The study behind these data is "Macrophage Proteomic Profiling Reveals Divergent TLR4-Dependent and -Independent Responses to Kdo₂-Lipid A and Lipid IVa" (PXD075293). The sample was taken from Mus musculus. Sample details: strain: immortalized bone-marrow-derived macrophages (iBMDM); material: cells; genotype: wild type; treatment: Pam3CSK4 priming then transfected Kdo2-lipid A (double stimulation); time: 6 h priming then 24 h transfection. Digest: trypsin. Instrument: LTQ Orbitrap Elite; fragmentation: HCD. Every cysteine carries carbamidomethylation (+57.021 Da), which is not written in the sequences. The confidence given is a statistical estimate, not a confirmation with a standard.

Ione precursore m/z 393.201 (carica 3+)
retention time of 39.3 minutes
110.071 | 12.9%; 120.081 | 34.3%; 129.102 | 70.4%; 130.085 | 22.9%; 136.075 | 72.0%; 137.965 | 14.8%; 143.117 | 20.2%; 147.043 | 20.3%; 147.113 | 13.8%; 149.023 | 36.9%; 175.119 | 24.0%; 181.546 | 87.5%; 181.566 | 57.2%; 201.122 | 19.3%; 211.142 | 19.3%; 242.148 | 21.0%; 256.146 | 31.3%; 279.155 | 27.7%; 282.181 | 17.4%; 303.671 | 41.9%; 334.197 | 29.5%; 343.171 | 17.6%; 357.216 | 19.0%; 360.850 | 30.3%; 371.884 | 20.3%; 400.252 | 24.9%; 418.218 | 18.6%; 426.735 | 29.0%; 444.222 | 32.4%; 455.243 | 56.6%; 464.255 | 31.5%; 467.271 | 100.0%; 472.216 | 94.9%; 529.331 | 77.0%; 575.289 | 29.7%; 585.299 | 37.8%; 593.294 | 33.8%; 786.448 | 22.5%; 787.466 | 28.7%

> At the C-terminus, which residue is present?
Lysine, i.e. K.

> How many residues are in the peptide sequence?
Residues: 10.

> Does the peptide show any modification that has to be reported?
Yes, the peptide bears oxidation on M8.

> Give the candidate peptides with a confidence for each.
{"ARDEIEGM(ox)IK": "near certain"}

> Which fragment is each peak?
147.113 = y1 | 464.255 = y4 | 593.294 = y5 | 418.218 = y7^2+ | 343.171 = b3 | 472.216 = b4 | 585.299 = b5 | 129.102 = y1-18 | 130.085 = y1-17 | 575.289 = y5-18 | 444.222 = a4

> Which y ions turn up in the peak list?
y1, y4, y5 and y7.

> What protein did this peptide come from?
Protein mono-ADP-ribosyltransferase PARP14 (Parp14, Q2EMV9), residues 1523 to 1532.